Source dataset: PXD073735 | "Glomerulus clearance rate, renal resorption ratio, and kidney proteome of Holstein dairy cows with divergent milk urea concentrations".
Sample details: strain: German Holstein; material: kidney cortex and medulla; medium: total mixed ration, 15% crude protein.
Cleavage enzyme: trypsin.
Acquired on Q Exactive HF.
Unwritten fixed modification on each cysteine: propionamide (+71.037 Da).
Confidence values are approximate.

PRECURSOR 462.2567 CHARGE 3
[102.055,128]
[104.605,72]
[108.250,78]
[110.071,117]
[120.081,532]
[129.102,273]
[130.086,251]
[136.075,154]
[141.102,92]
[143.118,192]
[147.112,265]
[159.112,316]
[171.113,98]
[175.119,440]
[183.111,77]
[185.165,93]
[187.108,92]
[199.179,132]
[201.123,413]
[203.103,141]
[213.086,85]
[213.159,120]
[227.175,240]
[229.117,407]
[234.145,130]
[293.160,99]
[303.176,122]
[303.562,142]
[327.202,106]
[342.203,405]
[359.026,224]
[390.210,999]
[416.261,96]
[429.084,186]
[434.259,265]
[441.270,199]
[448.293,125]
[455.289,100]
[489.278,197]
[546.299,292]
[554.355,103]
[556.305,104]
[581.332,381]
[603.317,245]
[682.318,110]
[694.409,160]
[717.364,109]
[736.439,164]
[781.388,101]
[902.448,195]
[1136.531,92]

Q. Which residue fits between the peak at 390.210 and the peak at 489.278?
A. The difference is 99.068, which corresponds to valine (V), residue mass 99.068.

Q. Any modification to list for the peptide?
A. No.

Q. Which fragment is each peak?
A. y1 = 175.119, a2 = 201.123, b2 = 229.117, y6-18(2+) = 293.160, y2 = 303.176, internal-LVN = 327.202, b3 = 342.203, y3 = 390.210, internal-DILV = 441.270, b4 = 455.289, y4 = 489.278, y5 = 546.299, b5 = 554.355, y6 = 603.317, y7 = 717.364

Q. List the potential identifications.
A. IDILVNNGGVSQR (0.99)

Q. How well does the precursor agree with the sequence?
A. Error +0.9 ppm vs. calculated m/z 462.2563.